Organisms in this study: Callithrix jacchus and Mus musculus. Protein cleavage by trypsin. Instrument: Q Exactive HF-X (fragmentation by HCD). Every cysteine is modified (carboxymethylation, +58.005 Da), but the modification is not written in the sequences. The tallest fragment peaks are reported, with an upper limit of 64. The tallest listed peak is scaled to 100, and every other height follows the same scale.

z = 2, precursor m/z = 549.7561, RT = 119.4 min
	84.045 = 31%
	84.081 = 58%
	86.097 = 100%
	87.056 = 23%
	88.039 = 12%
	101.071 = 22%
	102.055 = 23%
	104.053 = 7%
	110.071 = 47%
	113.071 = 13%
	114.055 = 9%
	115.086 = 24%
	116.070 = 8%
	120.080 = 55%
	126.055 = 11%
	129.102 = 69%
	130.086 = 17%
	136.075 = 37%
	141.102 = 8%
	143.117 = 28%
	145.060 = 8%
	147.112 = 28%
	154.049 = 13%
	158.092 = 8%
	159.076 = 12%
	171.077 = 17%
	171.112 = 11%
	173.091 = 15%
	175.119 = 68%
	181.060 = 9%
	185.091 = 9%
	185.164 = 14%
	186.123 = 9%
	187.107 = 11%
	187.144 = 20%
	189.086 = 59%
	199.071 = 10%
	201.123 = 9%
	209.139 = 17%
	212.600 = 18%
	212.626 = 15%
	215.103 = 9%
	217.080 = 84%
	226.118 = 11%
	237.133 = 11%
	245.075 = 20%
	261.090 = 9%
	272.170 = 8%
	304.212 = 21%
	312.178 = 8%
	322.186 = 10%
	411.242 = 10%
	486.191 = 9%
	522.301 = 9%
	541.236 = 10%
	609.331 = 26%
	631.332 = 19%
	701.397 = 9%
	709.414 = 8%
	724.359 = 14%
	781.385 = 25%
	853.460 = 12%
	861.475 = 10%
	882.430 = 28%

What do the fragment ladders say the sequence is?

With a charge of 2+, the precursor at m/z 549.7561 amounts to 1097.498 Da as a neutral molecule.

Reading the y ions from the C-terminus, with water plus a proton (19.018) as the start:
y1 175.119: +156.101 = R
y2 322.186: +147.067 = F
y4 522.301: +200.115 = a gap that may be L/I + S, or T + V (this step gives no order)
y5 609.331: +87.030 = S
y6 724.359: +115.028 = D
y7 781.385: +57.026 = G
y8 882.430: +101.045 = T
Last y ion to MH+: 216.07 = a gap that may be D + T, or E + S (this step gives no order)

Putting the steps together: <gap 216.07>TGDS<gap 200.115>FR. This is not a full sequence.

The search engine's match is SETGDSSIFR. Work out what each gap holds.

216.07 Da is SE, whose residues add up to 216.075.
200.115 Da is SI, whose residues add up to 200.116.
Calculated mass 1097.499 Da; observed 1097.498 Da.

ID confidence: firm, 99%
Fragment ions: [(175.119, "y1 +R"), (322.186, "y2 +F"), (522.301, "y4 +SI"), (609.331, "y5 +S"), (724.359, "y6 +D"), (781.385, "y7 +G"), (882.430, "y8 +T"), (217.080, "b2 +SE"), (158.092, "y1-17"), (199.071, "b2-18"), (189.086, "a2"), (541.236, "p-17^2"), (84.045, "immonium E-18"), (86.097, "immonium L/I"), (88.039, "immonium D"), (102.055, "immonium E"), (120.080, "immonium F")]